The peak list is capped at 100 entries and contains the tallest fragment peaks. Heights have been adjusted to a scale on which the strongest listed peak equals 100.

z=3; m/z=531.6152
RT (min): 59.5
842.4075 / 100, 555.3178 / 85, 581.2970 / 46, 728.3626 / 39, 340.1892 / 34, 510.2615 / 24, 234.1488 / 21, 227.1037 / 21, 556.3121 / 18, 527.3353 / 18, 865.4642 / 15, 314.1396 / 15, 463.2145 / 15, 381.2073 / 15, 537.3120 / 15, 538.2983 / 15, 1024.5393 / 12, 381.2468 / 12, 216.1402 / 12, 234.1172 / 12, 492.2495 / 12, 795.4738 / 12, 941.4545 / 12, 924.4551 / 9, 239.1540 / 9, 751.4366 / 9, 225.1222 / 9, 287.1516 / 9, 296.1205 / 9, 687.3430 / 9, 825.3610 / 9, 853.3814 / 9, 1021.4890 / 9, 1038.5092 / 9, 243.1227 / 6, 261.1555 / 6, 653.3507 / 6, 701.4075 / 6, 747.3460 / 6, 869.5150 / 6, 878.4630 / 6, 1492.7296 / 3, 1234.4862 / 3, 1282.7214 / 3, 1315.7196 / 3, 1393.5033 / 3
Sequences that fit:
  KSPEIPVNFAEFSK, 0.99
Formula: C74H113N17O22
Calculated monoisotopic mass: 1591.8246 Da
Precursor mass error: -0.5 ppm
Share of listed intensity explained: 65%
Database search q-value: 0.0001
Protein match: High mobility group box 3a (hmgb3a, A0A060YKT9)
Position in protein: 30-43
Taxon: Oncorhynchus mykiss
Ion assignments: int. PE at 227.1037 | y2 at 234.1488 | int. PEI at 340.1892 | y3 at 381.2073 | y4-H2O at 492.2495 | y4 at 510.2615 | b5-H2O at 537.3120 | b5 at 555.3178 | y5 at 581.2970 | y6 at 728.3626 | b7 at 751.4366 | y7 at 842.4075 | b8 at 865.4642 | y8-NH3 at 924.4551 | y8 at 941.4545 | y9-NH3 at 1021.4890 | y9 at 1038.5092

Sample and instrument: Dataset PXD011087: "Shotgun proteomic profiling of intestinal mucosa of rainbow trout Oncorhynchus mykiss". Taxon: Oncorhynchus mykiss. Sample conditions: material: posterior intestinal mucosa; treatment: Yersinia ruckeri biotype 1 (CSF007-82) bath exposure; time: 3 days post exposure; extract: FASP tryptic digest. Proteins were subjected to digestion with trypsin. Acquired on TripleTOF 5600.